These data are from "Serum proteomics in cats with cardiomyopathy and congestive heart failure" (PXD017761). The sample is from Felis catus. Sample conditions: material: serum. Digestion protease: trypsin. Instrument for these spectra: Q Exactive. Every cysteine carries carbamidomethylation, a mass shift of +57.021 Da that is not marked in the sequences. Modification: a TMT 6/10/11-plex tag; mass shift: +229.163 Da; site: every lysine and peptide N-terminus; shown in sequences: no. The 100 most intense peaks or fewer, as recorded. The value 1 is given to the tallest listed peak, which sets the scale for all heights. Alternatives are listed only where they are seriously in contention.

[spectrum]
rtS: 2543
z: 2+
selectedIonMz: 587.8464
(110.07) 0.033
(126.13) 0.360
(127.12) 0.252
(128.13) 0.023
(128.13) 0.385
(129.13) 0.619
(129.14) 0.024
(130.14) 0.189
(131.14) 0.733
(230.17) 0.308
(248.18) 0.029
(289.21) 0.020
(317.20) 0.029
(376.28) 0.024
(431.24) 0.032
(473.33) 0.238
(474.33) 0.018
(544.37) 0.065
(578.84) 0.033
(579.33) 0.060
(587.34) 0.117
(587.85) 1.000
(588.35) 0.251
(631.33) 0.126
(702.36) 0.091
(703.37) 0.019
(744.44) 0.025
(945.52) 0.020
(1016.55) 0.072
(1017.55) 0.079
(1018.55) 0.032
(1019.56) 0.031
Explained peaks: reporter ion (126.13), reporter ion (127.12), reporter ion (128.13), reporter ion (128.13), reporter ion (129.13), reporter ion (129.14), reporter ion (130.14), reporter ion (131.14), intact tag (230.17), a1 (289.21), b1 (317.20), y1 (376.28), b2 (431.24), y2 (473.33), y2 M+1 (474.33), y3 (544.37), parent-H2O++ (578.84), parent-NH3++ (579.33), parent++ (587.85), parent++ M+1 (588.35), b4 (631.33), b5 (702.36), b5 M+1 (703.37), y5 (744.44)
Top candidate: SNAEAPK
Estimated probability: 0.99
Modified residues: only the fixed ones
Elemental formula: C45[13C]8H89N11[15N]2O16
Monoisotopic mass: 1173.6759 Da
Matched intensity: 92%
Cleavages seen: 5 of 6
Residues the ladder does not order: A3-E4